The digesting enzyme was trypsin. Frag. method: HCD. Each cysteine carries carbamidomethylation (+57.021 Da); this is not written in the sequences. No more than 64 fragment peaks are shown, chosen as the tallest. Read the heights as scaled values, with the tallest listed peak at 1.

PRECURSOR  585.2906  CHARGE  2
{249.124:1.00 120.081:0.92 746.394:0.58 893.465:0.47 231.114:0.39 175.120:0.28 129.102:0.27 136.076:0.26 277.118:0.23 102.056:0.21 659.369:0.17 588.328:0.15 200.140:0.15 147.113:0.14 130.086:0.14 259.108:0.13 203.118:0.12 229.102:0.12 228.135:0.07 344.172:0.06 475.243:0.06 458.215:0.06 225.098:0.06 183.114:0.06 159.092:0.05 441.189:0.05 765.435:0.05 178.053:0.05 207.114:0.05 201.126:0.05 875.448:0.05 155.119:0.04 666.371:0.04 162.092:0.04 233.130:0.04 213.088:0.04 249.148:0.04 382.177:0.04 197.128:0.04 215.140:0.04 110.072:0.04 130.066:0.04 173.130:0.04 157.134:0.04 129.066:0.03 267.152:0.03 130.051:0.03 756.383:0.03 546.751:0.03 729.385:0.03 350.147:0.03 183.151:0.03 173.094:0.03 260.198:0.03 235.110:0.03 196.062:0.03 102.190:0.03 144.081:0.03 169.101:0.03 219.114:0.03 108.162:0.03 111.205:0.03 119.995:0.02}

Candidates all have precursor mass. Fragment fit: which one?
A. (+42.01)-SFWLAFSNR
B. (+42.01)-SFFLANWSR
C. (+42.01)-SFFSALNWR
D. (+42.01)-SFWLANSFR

Option C: (+42.01)-SFFSALNWR.

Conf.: 0.99
Explained peaks:
a2: 249.12
immonium F: 120.08
y6: 746.39
y7: 893.47
y1: 175.12
b2: 277.12
a1: 102.06
y5: 659.37
y4: 588.33
internal LN-CO: 200.14
b2-H2O: 259.11
internal LN: 228.14
y2-NH3: 344.17
y3: 475.24
y3-NH3: 458.22
immonium W: 159.09
internal FS-CO: 207.11
y7-H2O: 875.45
internal FFS: 382.18
b1: 130.05
internal FS: 235.11